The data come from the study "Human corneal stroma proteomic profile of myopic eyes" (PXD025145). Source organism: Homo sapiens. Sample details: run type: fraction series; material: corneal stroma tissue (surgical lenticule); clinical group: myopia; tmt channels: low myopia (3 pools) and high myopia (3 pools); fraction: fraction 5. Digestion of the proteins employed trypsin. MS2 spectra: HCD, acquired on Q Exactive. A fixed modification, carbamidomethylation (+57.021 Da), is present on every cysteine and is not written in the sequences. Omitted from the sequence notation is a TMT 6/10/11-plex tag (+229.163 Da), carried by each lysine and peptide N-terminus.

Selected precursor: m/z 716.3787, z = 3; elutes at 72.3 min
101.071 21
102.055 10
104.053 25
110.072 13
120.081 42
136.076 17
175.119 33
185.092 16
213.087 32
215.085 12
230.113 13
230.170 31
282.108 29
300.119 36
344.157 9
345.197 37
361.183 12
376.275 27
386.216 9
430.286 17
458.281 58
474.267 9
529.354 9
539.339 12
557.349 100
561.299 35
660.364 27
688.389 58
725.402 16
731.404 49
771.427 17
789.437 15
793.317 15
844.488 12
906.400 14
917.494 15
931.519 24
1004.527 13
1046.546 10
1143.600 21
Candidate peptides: {"DIVMTQSPDSLAVSLGER": "very high, 99%"}
Calculated monoisotopic mass: 2146.1143 Da
Precursor mass error: -0.0 ppm
Explained intensity: 83%
Cleavages seen: 16 of 17
Protein: Immunoglobulin kappa variable 4-1 (IGKV4-1, P06312)
Position in protein: 21-38
Cleavage: one end was not made by the enzyme
Order not shown by the fragments: G16-E17
Annotated peaks: 101.071 (Imm-Q), 102.055 (Imm-E), 104.053 (Imm-M), 175.119 (y1+), 185.092 (internal SP), 213.087 (internal PD), 230.113 (internal TQ), 230.170 (cleaved tag), 282.108 (internal SPD-H2O), 300.119 (internal SPD), 344.157 (y3-NH3+), 345.197 (b1+), 361.183 (y3+), 430.286 (a2+), 458.281 (b2+), 474.267 (y4+), 529.354 (a3+), 539.339 (b3-H2O+), 557.349 (b3+), 561.299 (y5+), 660.364 (y6+), 688.389 (b4+), 731.404 (y7+), 771.427 (b5-H2O+), 789.437 (b5+), 844.488 (y8+), 917.494 (b6+), 931.519 (y9+), 1004.527 (b7+), 1046.546 (y10+), 1143.600 (y11+)